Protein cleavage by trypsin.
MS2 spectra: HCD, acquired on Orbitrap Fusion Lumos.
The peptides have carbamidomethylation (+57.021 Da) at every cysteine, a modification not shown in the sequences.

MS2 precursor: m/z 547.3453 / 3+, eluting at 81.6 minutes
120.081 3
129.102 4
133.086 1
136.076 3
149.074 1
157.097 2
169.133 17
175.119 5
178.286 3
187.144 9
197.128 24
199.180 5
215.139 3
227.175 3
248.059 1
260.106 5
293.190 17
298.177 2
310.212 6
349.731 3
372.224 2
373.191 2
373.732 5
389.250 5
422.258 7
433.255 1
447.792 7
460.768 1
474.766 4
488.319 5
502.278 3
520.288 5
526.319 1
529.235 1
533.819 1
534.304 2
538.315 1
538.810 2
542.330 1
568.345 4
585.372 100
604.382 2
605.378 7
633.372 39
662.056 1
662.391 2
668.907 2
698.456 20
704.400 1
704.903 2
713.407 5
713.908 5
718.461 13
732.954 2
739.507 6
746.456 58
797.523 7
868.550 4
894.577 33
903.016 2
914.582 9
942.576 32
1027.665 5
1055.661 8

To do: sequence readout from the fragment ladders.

The neutral mass of the precursor (m/z 547.3453, 3+) is 1639.014 Da.

From a start of water plus a proton (19.018), the y ions read from the C-terminal end:
y1 175.119: +156.101 = R
y3 389.250: +214.131 = perhaps L/I + T (order unknown)
y4 488.319: +99.069 = V
y5 585.372: +97.053 = P
y6 698.456: +113.084 = L/I
y7 797.523: +99.067 = V
y8 894.577: +97.054 = P
Going from the last y ion to the whole peptide (MH+): 745.44 = residues not identified by this step

b ladder, starting at 1.007 for a proton, read from the N-terminus:
b ion 433.255: +432.248 = residues not identified by this step
b ion 520.288: +87.033 = S
b ion 633.372: +113.084 = L/I
b ion 746.456: +113.084 = L/I
b ion 942.576: +196.120 = perhaps P + V (order unknown)
b ion 1055.661: +113.085 = L/I

Sequence with mass gaps: (432.248 Da)SLLPVLPV(214.131 Da)R. L = Leu or Ile.

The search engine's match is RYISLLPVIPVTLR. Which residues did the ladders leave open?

432.248 = RYI (calculated 432.249)
214.131 = TL (calculated 214.132)
Its calculated mass is 1639.018 Da, and the precursor gives 1639.014.

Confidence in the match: high, 99%
What each peak is: {"immonium Y": 136.076, "int(PV-28)": 169.133, "y1": 175.119, "int(TL-28)": 187.144, "int(PV)": 197.128, "int(LL-28)": 199.180, "int(TL)": 215.139, "int(LL)": 227.175, "y5^2": 293.190, "int(PVT)": 298.177, "int(LPV)": 310.212, "y6^2": 349.731, "y3-17": 372.224, "b6^2": 373.732, "y3": 389.250, "b7^2": 422.258, "b3": 433.255, "y8^2": 447.792, "y4": 488.319, "b4-18": 502.278, "b4": 520.288, "y5-17": 568.345, "y5": 585.372, "a5": 605.378, "b5": 633.372, "y6": 698.456, "a6": 718.461, "b6": 746.456, "y7": 797.523, "y8": 894.577, "a8": 914.582, "b8": 942.576, "a9": 1027.665, "b9": 1055.661}